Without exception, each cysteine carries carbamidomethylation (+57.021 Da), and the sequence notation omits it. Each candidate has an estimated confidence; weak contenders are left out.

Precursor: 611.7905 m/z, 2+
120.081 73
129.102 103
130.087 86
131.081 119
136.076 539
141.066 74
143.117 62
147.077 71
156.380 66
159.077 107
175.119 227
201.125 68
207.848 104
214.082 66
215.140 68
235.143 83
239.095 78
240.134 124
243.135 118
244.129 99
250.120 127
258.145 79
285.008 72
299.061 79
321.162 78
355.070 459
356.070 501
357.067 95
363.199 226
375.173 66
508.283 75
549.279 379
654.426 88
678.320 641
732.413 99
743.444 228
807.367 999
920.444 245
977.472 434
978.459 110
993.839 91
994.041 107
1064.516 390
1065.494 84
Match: ASSGLEEWTSR - 0.99
Molecular formula: C51H79N15O20
Theoretical neutral mass: 1221.5626 Da
Precursor mass error: +3.2 ppm
Bonds covered: 8 of 10
Neutral mass: 1221.566 Da
Cleavage: one end was not made by the enzyme
Stretches of unproven order: A1-S2, T9-S10
Identified fragments: a2 at 131.08 | b2-H2O at 141.07 | b2 at 159.08 | y1 at 175.12 | internal LE-CO at 215.14 | internal SGL-H2O at 240.13 | internal LE at 243.14 | internal SGL at 258.15 | y3 at 363.20 | y4 at 549.28 | y5 at 678.32 | y6 at 807.37 | y7 at 920.44 | y8 at 977.47 | y9 at 1064.52

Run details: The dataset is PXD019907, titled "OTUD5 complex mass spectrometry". The sample derives from Homo sapiens. Recorded for this sample: strain: Hep3B; material: nuclear extract; genotype: stable Flag-OTUD5 overexpression; treatment: bait: Flag-OTUD5; medium: DMEM with 10% FBS; extract: anti-Flag M2 immunoprecipitation. Protease for the digest: trypsin. Which instrument and fragmentation? Q Exactive HF and HCD.